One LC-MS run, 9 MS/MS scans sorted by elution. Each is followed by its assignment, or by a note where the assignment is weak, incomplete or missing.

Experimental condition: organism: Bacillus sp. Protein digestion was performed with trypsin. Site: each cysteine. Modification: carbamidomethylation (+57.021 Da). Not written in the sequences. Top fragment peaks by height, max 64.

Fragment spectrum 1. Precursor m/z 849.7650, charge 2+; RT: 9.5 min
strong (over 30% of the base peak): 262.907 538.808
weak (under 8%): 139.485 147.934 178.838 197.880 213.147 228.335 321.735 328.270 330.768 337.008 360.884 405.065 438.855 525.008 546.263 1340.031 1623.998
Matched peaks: no assignments
Suggested sequence: unassigned

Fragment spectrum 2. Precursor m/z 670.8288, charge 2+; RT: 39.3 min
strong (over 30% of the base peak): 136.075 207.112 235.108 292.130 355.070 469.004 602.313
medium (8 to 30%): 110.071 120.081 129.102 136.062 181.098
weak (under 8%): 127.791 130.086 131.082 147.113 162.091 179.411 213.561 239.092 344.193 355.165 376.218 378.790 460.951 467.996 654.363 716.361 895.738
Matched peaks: imm. F = 120.081 | y1-H2O = 129.102 | y1-NH3 = 130.086 | imm. Y = 136.075 | y1 = 147.113 | a2 = 207.112 | b2 = 235.108 | int YQ = 292.130 | y3 = 376.218 | y5 = 602.313 | y6 = 716.361
Suggested sequence: SFYQVNPEQTK [0.85]

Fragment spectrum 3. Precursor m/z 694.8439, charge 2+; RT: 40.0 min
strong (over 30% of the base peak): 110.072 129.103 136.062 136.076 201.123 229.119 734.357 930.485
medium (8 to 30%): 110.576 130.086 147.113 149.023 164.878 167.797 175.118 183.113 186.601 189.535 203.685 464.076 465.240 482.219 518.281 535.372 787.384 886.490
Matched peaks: y1-H2O = 129.103 | y1-NH3 = 130.086 | y1 = 147.113 | a2 = 201.123 | b2 = 229.119 | y4 = 518.281 | y6 = 734.357 | y8 = 930.485
Suggested sequence: LDETPVSEEELK [0.90]

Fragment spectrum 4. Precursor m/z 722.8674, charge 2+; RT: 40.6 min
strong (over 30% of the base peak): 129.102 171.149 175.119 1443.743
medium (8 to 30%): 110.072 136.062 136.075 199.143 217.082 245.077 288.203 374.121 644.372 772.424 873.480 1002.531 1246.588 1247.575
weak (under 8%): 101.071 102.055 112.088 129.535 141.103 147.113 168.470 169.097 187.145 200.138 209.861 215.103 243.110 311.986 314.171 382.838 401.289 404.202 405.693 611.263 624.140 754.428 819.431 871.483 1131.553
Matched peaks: imm. Q = 101.071 | imm. E = 102.055 | imm. R-NH3 = 112.088 | a2 = 171.149 | y1 = 175.119 | b2 = 199.143 | int VD = 215.103 | int DE-CO = 217.082 | int QN = 243.110 | int DE = 245.077 | y2 = 288.203 | b3 = 314.171 | int DEE = 374.121 | y3 = 401.289 | y5 = 644.372 | y6-H2O = 754.428 | y6 = 772.424 | y7 = 873.480 | y8 = 1002.531 | y9 = 1131.553 | y10 = 1246.588
Suggested sequence: VVDEETQNELLR [0.99]

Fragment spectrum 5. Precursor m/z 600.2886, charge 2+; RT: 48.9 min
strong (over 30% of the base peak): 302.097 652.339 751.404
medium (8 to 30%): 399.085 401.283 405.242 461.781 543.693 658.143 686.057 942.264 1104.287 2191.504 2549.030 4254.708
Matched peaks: b3 = 302.097 | y5 = 652.339 | y6 = 751.404
Suggested sequence: DADFVTTQFR [0.90]

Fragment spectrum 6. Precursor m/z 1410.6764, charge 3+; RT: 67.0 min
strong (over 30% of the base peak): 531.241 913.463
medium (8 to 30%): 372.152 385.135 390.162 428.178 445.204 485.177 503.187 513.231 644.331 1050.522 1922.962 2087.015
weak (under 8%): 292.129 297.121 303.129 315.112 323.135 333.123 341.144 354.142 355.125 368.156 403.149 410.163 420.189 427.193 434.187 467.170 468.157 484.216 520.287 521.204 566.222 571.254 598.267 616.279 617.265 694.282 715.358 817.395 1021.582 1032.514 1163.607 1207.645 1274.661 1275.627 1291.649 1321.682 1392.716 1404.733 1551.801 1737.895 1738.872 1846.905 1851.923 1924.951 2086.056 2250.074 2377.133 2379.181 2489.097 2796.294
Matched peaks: int YQ = 292.129 | b3 = 303.129 | int NSM-H2O = 315.112 | int NSM = 333.123 | b4-H2O = 372.152 | int PGDD = 385.135 | b4 = 390.162 | int YQQ = 420.189 | y4 = 434.187 | b5-H2O = 503.187 | y5-H2O = 513.231 | b5 = 521.204 | y5 = 531.241 | b6-H2O = 616.279 | b6-NH3 = 617.265 | y6 = 644.331 | y7 = 715.358 | y9 = 913.463 | y10-H2O = 1032.514 | y10 = 1050.522 | y11 = 1163.607 | y12-NH3 = 1274.661 | y12 = 1291.649 | y13 = 1404.733 | y14 = 1551.801 | y16 = 1737.895 | y35-NH3++ = 1846.905 | y17 = 1851.923 | y18 = 1922.962 | y19 = 2086.056 | y22 = 2377.133 | y25 = 2796.294
Suggested sequence: STNSMINTGSAASIVYQQGAYYANGEFIQIHPTAIPGDDK [0.90]

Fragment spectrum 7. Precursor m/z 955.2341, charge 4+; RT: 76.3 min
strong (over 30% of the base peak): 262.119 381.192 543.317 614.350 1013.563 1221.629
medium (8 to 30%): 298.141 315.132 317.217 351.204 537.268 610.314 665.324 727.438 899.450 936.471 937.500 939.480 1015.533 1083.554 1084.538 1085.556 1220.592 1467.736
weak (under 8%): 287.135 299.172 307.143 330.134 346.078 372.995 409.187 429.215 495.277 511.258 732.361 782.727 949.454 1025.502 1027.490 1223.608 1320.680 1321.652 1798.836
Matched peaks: a3 = 287.135 | int APE = 298.141 | y6-NH3++ = 299.172 | b3 = 315.132 | y3 = 317.217 | b5-H2O = 511.258 | y5 = 543.317 | b6-H2O = 610.314 | y6 = 614.350 | y7 = 727.438 | y10 = 1013.563 | y21++ = 1015.533 | b10-H2O = 1025.502
Suggested sequence: GQELTVQEASPESFEGVNIALFSAGGSVSQALAPEAVK [0.60]

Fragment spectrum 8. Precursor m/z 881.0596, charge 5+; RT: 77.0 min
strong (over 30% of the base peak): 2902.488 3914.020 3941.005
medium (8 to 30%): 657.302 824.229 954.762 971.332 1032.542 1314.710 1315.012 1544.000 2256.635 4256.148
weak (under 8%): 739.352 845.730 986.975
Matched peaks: no assignments
Suggested sequence: no reliable match

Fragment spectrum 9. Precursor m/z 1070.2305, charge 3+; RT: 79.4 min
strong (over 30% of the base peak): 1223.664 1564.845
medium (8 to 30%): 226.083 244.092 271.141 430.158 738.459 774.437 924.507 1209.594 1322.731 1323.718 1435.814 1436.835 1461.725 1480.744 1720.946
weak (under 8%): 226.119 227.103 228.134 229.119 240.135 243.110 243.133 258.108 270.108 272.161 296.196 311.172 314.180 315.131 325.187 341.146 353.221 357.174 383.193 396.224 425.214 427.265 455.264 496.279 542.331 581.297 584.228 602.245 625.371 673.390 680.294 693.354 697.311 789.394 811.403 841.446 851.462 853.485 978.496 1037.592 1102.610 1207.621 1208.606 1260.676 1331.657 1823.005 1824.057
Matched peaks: b3 = 272.161 | b6++ = 314.180 | b4-NH3 = 383.193 | y12++ = 693.354 | y21++ = 1207.621 | b23++ = 1260.676
Suggested sequence: TGLQARPAALFVQEANRFTSDVFLEKDGK [0.60]